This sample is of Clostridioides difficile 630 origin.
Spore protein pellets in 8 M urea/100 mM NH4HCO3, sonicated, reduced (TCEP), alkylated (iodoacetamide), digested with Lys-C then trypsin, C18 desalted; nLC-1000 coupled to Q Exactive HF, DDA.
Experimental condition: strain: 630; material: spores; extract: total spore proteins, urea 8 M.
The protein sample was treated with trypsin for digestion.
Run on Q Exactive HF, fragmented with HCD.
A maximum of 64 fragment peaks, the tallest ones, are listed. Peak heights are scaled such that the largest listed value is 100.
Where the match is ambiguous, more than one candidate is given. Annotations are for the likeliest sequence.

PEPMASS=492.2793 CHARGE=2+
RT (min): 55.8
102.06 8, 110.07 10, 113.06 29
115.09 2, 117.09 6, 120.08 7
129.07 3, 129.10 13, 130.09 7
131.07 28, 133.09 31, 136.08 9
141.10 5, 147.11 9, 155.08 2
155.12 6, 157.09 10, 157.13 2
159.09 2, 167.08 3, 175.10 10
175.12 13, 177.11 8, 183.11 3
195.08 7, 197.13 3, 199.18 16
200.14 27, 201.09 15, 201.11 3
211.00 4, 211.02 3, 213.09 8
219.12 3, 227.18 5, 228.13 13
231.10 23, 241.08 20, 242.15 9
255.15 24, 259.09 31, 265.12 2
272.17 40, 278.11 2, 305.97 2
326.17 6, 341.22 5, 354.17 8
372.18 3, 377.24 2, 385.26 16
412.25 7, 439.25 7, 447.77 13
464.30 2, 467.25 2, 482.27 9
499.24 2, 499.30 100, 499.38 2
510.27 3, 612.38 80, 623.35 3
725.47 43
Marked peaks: 102.06 a1; 175.12 y1; 199.18 int(II-28); 200.14 int(IN-28); 227.18 int(II); 228.13 int(IN); 231.10 a2; 241.08 b2-18; 255.15 y2-17; 259.09 b2; 272.17 y2; 341.22 int(IIN); 354.17 b3-18; 372.18 b3; 385.26 y3; 467.25 b4-18; 482.27 y4-17; 499.30 y4; 612.38 y5; 725.47 y6
First choice: EEIINIPR [0.99]
Mods: none | Formula: C43H74N12O14 | Mass error: -0.7 ppm | Explained intensity: 61% | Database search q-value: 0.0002 | Organism: Clostridioides difficile | Neutral mass: 982.544 Da | Order taken from the database: none